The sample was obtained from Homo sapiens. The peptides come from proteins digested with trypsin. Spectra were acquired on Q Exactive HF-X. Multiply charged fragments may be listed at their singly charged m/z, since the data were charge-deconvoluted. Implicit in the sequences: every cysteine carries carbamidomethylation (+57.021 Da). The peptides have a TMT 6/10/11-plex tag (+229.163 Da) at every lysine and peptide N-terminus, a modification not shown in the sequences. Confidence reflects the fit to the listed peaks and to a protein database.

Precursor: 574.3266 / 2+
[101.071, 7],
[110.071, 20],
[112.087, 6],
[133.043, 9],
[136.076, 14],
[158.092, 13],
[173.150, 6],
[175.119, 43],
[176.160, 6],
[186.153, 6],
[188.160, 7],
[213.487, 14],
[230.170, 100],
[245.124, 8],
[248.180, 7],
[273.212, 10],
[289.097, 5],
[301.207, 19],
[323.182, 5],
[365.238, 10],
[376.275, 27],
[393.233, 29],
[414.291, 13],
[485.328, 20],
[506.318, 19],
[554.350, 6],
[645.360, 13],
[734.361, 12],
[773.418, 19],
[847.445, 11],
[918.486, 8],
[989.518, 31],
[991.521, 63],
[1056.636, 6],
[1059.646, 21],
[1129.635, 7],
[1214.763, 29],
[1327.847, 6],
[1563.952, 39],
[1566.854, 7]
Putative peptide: AIACQLSR
Confidence in the match: firm
PTMs: only the fixed ones; Molecular formula: C45[13C]4H87N14[15N]O14S; Explained intensity: 43%; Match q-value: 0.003
Annotation: Imm-Q 101.071 | Imm-R-17 112.087 | Imm-C(cam) 133.043 | y1-17 158.092 | y1 175.119 | whole tag 230.170 | y2-17 245.124 | a1 273.212 | b1 301.207 | b2 414.291 | b3 485.328 | b4 645.360 | y6 734.361 | b5 773.418 | y7 847.445